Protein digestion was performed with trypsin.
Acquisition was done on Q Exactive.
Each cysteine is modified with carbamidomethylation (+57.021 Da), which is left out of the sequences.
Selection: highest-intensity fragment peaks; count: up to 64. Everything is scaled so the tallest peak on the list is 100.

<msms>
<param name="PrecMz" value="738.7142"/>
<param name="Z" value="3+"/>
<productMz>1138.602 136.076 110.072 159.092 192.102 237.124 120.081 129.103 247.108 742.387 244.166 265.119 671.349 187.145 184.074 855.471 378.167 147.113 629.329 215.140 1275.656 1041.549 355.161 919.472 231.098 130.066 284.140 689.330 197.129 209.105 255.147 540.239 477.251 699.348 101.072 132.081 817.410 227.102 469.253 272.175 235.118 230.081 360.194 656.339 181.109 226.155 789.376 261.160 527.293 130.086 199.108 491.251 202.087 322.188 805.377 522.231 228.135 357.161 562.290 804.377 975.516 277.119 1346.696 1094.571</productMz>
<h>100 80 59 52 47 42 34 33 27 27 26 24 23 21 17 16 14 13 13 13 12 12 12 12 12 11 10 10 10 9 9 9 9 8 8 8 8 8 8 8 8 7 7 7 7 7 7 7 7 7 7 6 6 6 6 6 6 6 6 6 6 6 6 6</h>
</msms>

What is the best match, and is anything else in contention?
YTITEFLAHPWIAGSGPTPR
Chance of being right: 0.99

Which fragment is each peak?
110.07 (immonium H); 120.08 (immonium F); 136.08 (immonium Y); 159.09 (immonium W); 181.11 (AH-CO internal); 187.15 (TI-CO internal); 197.13 (TI-H2O internal); 199.11 (PT internal); 209.11 (AH internal); 215.14 (TI internal); 231.10 (TE internal); 235.12 (HP internal); 237.12 (a2); 247.11 (b2-H2O); 255.15 (y2-NH3); 261.16 (FL internal); 265.12 (b2); 272.18 (y2); 277.12 (EF internal); 284.14 (PW internal); 322.19 (LAH internal); 360.19 (b3-H2O); 378.17 (TEF internal); 469.25 (FLAH internal); 491.25 (ITEF internal); 527.29 (y5); 629.33 (y12-H2O²⁺); 671.35 (y7); 742.39 (y8); 855.47 (y9); 975.52 (y18²⁺); 1041.55 (y10); 1138.60 (y11); 1275.66 (y12); 1346.70 (y13)

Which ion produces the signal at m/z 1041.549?
It is y10 at m/z 1041.549: the last 10 residues (WIAGSGPTPR), charge 1+.

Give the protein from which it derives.
Serine/threonine-protein kinase (camk-4, V5IPS5), residues 431 to 450.

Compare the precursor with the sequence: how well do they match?
The error is -2.8 ppm relative to the theoretical m/z of 738.7163.

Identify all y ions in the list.
y2, y5, y7, y8, y9, y10, y11, y12, y13 and y18.